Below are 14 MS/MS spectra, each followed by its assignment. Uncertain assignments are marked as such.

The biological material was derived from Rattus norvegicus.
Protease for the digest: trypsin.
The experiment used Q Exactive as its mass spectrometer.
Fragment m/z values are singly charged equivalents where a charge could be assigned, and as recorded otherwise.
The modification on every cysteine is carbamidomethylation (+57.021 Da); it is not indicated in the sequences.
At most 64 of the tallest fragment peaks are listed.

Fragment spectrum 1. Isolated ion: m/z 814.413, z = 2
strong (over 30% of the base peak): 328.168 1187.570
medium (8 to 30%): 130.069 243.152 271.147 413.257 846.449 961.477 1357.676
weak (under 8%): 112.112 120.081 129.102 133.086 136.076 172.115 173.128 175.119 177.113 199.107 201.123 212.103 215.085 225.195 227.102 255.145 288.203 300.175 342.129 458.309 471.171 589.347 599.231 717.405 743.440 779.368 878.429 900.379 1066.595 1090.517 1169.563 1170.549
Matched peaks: y1 at 175.119 | y2 at 288.203 | y4 at 458.309 | y5 at 589.347 | y6 at 717.405 | y7 at 846.449 | y8 at 961.477 | y9 at 1090.517 | y10 at 1187.570 | y12 at 1357.676 | b2 at 271.147 | b3 at 328.168 | y10-H2O at 1169.563 | y10-NH3 at 1170.549 | a1 at 112.112 | a2 at 243.152 | a3 at 300.175 | PE-CO internal at 199.107 | PE internal at 227.102 | PED internal at 342.129 | PEDE internal at 471.171 | PEDEQ internal at 599.231
Proposed peptide: [Delta:H(2)C(2)]-IMGIPEDEQMGLLR
ID confidence: very likely

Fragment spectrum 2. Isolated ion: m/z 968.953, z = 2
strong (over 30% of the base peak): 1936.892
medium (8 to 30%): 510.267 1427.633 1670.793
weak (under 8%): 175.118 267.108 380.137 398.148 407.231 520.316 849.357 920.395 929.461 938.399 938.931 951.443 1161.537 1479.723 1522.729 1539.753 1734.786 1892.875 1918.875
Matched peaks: y1 at 175.118 | y4 at 510.267 | y13 at 1539.753 | y14 at 1670.793 | b2 at 267.108 | b3 at 398.148 | b12 at 1427.633 | y13-NH3 at 1522.729 | b3-H2O at 380.137 | prec at 1936.892
Proposed peptide: HEMPPHIYAITDTAYR with a sodium ion in place of a proton (+21.982 Da); the site is not settled
ID confidence: toss-up

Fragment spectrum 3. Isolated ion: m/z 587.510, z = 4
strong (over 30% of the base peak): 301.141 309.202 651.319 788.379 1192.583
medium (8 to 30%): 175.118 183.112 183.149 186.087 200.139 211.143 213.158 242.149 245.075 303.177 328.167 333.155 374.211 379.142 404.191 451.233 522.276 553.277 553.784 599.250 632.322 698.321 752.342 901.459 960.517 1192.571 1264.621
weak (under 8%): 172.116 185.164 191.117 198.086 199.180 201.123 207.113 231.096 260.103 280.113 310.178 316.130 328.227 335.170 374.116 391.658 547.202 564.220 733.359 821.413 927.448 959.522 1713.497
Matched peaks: y1 at 175.118 | y4 at 522.276 | y5 at 651.319 | y6 at 788.379 | y7 at 901.459 | y7^2 at 451.233 | y9^2 at 553.277 | y10 at 1192.583 | b2 at 186.087 | b3 at 333.155 | b4 at 404.191 | b5 at 564.220 | y13-H2O^2 at 752.342 | b3-NH3 at 316.130 | DE internal at 245.075 | DEE internal at 374.116 | FAC internal at 379.142 | y9^2 isotope at 553.784
Proposed peptide: NAFACFDEEASGFIHED[Dehydrated]HLR
ID confidence: very likely

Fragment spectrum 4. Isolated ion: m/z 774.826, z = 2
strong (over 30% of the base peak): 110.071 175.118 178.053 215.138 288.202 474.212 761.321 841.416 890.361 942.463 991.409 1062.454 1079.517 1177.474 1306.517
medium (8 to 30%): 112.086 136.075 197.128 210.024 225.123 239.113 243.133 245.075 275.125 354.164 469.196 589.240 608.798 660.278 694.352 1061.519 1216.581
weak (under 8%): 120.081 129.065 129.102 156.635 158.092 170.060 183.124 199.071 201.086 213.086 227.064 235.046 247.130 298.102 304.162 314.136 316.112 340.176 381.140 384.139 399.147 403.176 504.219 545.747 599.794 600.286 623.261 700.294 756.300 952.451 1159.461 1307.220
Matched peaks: y1 at 175.118 | y3 at 403.176 | y4 at 474.212 | y5 at 589.240 | y6 at 660.278 | y7 at 761.321 | y8 at 890.361 | y9 at 991.409 | y10 at 1062.454 | y11 at 1177.474 | y12 at 1306.517 | b2 at 243.133 | y1-NH3 at 158.092 | y11-H2O at 1159.461 | b2-H2O at 225.123 | b3-H2O at 354.164 | b4-H2O at 469.196 | a2 at 215.138 | ED-H2O internal at 227.064 | ED internal at 245.075 | EDA-H2O internal at 298.102 | EDA internal at 316.112 | imm R-NH3 at 112.086
Proposed peptide: ELEDATETADAMN[Ammonia-loss]R
ID confidence: likely

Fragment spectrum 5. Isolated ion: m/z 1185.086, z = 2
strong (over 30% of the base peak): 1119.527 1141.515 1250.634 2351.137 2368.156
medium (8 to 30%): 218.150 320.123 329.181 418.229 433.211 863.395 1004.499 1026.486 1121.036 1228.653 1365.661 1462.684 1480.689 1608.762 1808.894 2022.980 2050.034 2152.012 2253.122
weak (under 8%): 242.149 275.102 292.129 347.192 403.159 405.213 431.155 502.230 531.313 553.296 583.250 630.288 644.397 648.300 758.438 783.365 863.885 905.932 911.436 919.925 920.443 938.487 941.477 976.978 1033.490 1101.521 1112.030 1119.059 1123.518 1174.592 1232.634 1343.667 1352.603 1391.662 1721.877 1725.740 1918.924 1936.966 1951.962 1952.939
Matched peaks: y11 at 1250.634 | y12 at 1365.661 | y13 at 1480.689 | b4 at 433.211 | b9 at 1004.499 | b10 at 1119.527 | b17 at 1936.966 | b20^2 at 1112.030 | y11-H2O at 1232.634 | y13-H2O at 1462.684 | y18-H2O^2 at 1033.490 | b10-H2O at 1101.521 | b17-H2O at 1918.924 | a4 at 405.213
Proposed peptide: ATLM[Oxidation]IETIDDHDVKTSKANTK, carrying a sodium ion in place of a proton (+21.982 Da) at an undetermined site
ID confidence: toss-up

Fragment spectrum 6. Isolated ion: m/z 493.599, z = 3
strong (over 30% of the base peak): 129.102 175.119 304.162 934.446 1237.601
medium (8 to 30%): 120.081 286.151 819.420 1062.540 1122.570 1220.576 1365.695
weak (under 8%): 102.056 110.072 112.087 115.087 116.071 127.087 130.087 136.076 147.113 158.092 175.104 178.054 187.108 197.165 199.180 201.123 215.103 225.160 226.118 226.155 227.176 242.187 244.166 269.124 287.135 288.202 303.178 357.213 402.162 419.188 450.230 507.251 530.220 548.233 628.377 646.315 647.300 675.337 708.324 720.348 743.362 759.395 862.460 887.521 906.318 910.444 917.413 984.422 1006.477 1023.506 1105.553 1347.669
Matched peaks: none
Proposed peptide: unknown

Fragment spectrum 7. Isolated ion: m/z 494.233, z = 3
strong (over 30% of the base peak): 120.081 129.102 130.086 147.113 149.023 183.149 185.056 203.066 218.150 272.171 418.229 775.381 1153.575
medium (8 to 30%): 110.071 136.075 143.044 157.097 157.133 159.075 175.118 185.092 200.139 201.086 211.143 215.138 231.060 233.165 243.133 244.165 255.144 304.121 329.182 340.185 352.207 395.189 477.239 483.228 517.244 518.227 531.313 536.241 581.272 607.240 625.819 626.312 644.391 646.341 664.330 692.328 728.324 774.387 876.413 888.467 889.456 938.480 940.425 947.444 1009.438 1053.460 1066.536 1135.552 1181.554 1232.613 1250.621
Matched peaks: none
Proposed peptide: unidentified

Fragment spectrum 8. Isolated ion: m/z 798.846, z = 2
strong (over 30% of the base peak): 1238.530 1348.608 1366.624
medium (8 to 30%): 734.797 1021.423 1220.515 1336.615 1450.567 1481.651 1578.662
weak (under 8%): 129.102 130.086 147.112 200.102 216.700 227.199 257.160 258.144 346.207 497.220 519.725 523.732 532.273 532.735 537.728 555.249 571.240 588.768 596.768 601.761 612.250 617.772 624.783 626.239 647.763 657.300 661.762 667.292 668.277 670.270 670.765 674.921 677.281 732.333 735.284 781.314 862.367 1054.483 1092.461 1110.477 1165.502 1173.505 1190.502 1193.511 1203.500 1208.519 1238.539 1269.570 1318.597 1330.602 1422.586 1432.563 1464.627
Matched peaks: none
Proposed peptide: no reliable match

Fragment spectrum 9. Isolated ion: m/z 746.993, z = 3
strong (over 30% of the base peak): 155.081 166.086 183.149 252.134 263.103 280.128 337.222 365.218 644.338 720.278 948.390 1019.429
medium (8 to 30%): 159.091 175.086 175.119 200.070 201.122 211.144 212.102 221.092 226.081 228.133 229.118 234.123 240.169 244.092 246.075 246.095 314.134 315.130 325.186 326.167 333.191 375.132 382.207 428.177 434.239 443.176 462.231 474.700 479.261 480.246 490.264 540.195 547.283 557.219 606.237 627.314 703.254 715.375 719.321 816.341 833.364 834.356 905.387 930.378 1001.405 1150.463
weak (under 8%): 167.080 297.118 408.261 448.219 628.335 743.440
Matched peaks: y1 at 166.086 | y2 at 280.128 | y4 at 490.264 | y5 at 547.283 | y6 at 644.338 | y7 at 715.375 | b2 at 212.102 | b4 at 428.177 | b5 at 557.219 | b6 at 720.278 | b7 at 833.364 | b8 at 948.390 | b9 at 1019.429 | b10 at 1150.463 | y2-NH3 at 263.103 | y6-NH3 at 627.314 | b5-NH3 at 540.195 | b6-NH3 at 703.254 | b7-NH3 at 816.341 | b8-H2O at 930.378 | PG internal at 155.081 | PI-CO internal at 183.149 | LD-CO internal at 201.122 | PI internal at 211.144 | NE-H2O internal at 226.081 | IN internal at 228.133 | LD internal at 229.118 | NE internal at 244.092 | PGP internal at 252.134 | NEA-H2O internal at 297.118 | PTD internal at 314.134 | NEA internal at 315.130 | PIN internal at 325.186 | PGPI internal at 365.218 | MNE internal at 375.132 | GPIN internal at 382.207 | PTDE internal at 443.176 | PGPIN internal at 479.261 | PTDEY internal at 606.237 | PTDEYL internal at 719.321
Proposed peptide: NPTDEYLDAMMNEAPGPINF
ID confidence: near certain

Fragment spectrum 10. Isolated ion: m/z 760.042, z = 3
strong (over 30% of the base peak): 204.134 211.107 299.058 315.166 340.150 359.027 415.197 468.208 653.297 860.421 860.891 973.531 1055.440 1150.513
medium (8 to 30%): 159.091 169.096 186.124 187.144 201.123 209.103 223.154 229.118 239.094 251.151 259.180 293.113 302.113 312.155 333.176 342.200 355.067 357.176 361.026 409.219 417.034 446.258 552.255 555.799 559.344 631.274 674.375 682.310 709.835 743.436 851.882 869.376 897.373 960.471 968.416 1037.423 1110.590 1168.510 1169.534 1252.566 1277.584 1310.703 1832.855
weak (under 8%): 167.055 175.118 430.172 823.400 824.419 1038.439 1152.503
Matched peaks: y2 at 204.134 | y3 at 333.176 | y4 at 446.258 | y5 at 559.344 | y6 at 674.375 | y8 at 973.531 | y9 at 1110.590 | y9^2 at 555.799 | y11 at 1310.703 | y14^2 at 824.419 | b2 at 211.107 | b3 at 340.150 | b4 at 468.208 | b5 at 631.274 | b7 at 897.373 | b8 at 968.416 | b9 at 1055.440 | b10 at 1168.510 | b11^2 at 653.297 | b12^2 at 709.835 | b15 at 1832.855 | y2-H2O at 186.124 | y3-H2O at 315.166 | b9-H2O at 1037.423 | b10-H2O at 1150.513 | b14-NH3^2 at 851.882 | a3 at 312.155 | a7 at 869.376 | SI internal at 201.123 | HA internal at 209.103 | IH-CO internal at 223.154 | DL internal at 229.118 | IH internal at 251.151 | YE internal at 293.113 | WD internal at 302.113 | DLL internal at 342.200 | HASI internal at 409.219 | LWD internal at 415.197 | YEH internal at 430.172 | HLWD internal at 552.255 | imm W at 159.091
Proposed peptide: LN[Ammonia-loss]EQYEHASIHLWDLLEGK
ID confidence: likely
Could also be: LNEQ[Ammonia-loss]YEHASIHLWDLLEGK - long shot
Localization is not certain.

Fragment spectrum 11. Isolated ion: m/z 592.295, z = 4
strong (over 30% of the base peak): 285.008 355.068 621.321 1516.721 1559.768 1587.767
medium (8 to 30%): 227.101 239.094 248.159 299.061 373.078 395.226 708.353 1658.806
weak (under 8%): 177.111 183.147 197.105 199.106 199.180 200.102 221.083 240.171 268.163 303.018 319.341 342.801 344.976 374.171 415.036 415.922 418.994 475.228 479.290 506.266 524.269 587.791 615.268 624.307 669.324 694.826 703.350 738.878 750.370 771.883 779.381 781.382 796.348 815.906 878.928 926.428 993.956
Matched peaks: y2 at 248.159 | y3 at 395.226 | y4 at 524.269 | y5 at 621.321 | y6 at 708.353 | y7 at 779.381 | y15^2 at 738.878 | b3 at 268.163 | b16 at 1516.721 | b17 at 1587.767 | b18 at 1658.806 | y4-H2O at 506.266 | a3 at 240.171 | a17 at 1559.768 | prec-H2O^4 at 587.791 | AGA internal at 200.102 | PEF internal at 374.171
Proposed peptide: GPLLDDGALLQAVSAGAASPEFTK and a calcium ion in place of two protons (+37.947 Da), position not fixed by the fragments
ID confidence: toss-up

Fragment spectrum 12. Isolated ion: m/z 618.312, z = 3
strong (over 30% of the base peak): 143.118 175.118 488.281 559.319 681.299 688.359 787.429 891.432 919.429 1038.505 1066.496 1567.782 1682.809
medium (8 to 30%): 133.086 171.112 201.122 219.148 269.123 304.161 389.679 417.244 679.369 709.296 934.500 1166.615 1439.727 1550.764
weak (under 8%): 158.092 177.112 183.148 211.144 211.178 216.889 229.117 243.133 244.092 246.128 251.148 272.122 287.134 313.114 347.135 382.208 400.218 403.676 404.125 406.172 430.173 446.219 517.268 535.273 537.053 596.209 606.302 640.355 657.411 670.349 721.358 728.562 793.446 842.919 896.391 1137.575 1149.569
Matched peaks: none
Proposed peptide: unassigned

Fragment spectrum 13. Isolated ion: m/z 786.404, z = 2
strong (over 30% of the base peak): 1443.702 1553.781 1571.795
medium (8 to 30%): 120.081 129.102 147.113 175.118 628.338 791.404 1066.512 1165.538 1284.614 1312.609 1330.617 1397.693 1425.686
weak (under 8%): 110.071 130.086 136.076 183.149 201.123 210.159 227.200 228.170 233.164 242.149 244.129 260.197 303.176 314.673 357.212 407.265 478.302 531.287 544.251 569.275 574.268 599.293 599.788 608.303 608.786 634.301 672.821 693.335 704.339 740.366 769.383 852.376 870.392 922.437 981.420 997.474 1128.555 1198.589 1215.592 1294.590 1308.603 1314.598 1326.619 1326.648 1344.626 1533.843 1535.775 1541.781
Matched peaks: y1 at 147.113 | y2 at 260.197 | y3 at 407.265 | y4 at 478.302 | y9 at 1128.555 | y10 at 1215.592 | y10^2 at 608.303 | y11 at 1344.626 | y11^2 at 672.821 | y12 at 1443.702 | b2 at 228.170 | b3 at 357.212 | b7 at 852.376 | b8 at 981.420 | b10 at 1165.538 | b11 at 1312.609 | b12 at 1425.686 | y1-H2O at 129.102 | y1-NH3 at 130.086 | y7-NH3 at 870.392 | y8-H2O at 997.474 | y10-H2O^2 at 599.293 | y10-NH3^2 at 599.788 | y11-H2O at 1326.619 | b2-H2O at 210.159 | b10-H2O^2 at 574.268 | b11-H2O at 1294.590 | b12-H2O^2 at 704.339 | a11 at 1284.614 | a12 at 1397.693 | prec at 1571.795 | SL internal at 201.123 | LQ internal at 242.149 | imm F at 120.081
Proposed peptide: KVESLQEEIAFLK with a calcium ion in place of two protons (+37.947 Da) (unlocalised)
ID confidence: very likely

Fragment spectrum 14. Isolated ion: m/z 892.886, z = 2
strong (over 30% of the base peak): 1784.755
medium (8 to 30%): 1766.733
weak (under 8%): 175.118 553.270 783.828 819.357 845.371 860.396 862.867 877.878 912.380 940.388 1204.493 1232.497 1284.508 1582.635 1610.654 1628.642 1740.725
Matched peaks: y1 at 175.118 | y4 at 553.270 | y6 at 845.371 | y12^2 at 783.828 | y13^2 at 819.357 | b8 at 940.388 | b10 at 1232.497 | b13 at 1610.654 | y10-NH3 at 1284.508 | a10 at 1204.493 | prec at 1784.755
Proposed peptide: FAQHGTFEYEYSQR with a sodium ion in place of a proton (+21.982 Da); the site is not settled
ID confidence: toss-up